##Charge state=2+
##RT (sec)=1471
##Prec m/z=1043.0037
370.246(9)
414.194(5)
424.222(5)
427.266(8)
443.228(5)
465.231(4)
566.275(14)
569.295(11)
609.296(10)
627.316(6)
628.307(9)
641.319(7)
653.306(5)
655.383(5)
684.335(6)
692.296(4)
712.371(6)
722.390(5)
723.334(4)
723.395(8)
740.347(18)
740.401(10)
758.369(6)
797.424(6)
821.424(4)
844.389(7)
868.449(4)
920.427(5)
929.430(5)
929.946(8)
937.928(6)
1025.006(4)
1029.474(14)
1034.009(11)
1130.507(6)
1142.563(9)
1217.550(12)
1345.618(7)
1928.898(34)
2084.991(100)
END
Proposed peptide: GVAGLGN[Deamidated]GLGASTSTTSSTSGSSK (prob. 95%)
Chemical formula: C82H141N25O38
Monoisotopic mass: 2083.9869 Da
Share of listed intensity explained: 70%
Taxon: Chlamydomonas reinhardtii
Measured neutral mass: 2083.993 Da
Assignments:
y5: 465.231
y6: 566.275
b8-H2O: 609.296
b8: 627.316
y7: 653.306
b9-H2O: 722.390
y8: 740.347
b9: 740.401
y17++: 758.369
b10: 797.424
y19++: 844.389
b11: 868.449
y21-H2O++: 920.427
y21++: 929.430
y11: 1029.474
prec-H2O++: 1034.009
y12: 1130.507
y13: 1217.550
y15: 1345.618
y22: 1928.898
prec: 2084.991

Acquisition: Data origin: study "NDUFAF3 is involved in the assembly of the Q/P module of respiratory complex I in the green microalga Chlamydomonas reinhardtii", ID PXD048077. The sample was taken from Chlamydomonas reinhardtii. Experimental condition: material: purified mitochondria; extract: immunoprecipitation eluate. Protease: trypsin. Mass spectrometer: Q Exactive.